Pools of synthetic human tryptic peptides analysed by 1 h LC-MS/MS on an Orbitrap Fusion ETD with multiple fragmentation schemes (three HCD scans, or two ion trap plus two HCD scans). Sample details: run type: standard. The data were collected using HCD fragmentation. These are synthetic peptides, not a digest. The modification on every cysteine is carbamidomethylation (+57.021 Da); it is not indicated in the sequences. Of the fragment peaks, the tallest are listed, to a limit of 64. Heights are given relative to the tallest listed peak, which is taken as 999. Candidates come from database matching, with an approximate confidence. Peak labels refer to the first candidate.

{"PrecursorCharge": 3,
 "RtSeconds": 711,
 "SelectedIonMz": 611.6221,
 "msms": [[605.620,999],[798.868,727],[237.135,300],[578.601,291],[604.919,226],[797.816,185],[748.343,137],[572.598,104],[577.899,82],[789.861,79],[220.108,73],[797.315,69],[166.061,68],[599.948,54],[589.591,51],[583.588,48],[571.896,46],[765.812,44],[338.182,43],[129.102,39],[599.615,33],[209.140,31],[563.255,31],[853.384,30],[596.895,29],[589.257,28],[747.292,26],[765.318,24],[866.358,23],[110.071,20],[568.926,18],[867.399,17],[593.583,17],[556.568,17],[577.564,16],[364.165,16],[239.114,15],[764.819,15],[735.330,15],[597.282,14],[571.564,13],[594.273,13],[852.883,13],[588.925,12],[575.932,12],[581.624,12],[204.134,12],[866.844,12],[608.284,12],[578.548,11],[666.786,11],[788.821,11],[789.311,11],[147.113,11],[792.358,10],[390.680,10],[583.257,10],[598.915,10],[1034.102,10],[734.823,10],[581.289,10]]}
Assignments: y1 at 147.113, y2 at 204.134, y3 at 364.165, y6²⁺ at 390.680, y12²⁺ at 748.343, y13²⁺ at 798.868, y14²⁺ at 867.399, y14³⁺ at 578.601, b2 at 237.135, b3 at 338.182, y1-H2O at 129.102, y13-H2O²⁺ at 789.861, a2 at 209.140, parent-H2O³⁺ at 605.620, internal HT at 239.114, imm H at 110.071
Best match: VHTGERPFECKQCGK, 99%
Modified residues: only the fixed ones; Monoisotopic mass: 1831.8458 Da; Intensity explained: 63%; Bonds covered: 7 of 14; Residues the ladder does not order: G4-E9, C10-Q12